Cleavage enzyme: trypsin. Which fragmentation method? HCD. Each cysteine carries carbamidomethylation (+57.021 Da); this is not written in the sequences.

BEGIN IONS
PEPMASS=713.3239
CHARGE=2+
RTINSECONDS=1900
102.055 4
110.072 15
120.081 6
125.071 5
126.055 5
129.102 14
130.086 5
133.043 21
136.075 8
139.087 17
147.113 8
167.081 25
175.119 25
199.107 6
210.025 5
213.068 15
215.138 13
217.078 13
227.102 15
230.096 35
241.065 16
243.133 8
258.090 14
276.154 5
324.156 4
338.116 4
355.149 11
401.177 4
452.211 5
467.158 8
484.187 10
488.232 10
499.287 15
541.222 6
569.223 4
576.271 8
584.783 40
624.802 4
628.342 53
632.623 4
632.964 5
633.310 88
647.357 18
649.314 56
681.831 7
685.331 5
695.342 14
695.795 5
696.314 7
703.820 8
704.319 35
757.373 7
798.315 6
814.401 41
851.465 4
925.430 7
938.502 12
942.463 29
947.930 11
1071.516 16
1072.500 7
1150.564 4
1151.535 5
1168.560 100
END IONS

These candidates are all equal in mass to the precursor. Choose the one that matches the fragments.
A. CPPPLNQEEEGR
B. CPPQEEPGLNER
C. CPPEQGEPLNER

(C)

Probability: 0.99
Marked peaks: 1168.560 y10 | 633.310 y11^2 | 628.342 y5 | 814.401 y7 | 584.783 y10^2 | 704.319 prec-H2O^2 | 230.096 a2 | 942.463 y8 | 175.119 y1 | 133.043 a1 | 1071.516 y9 | 227.102 int. PE | 258.090 b2 | 484.187 b4 | 576.271 y10-NH3^2 | 925.430 y8-NH3 | 541.222 int. PEQGE | 199.107 int. PE-CO | 798.315 b7 | 452.211 int. PPEQ | 1151.535 y10-NH3 | 624.802 y11-NH3^2 | 102.055 immonium E | 324.156 int. PPE | 401.177 y3-NH3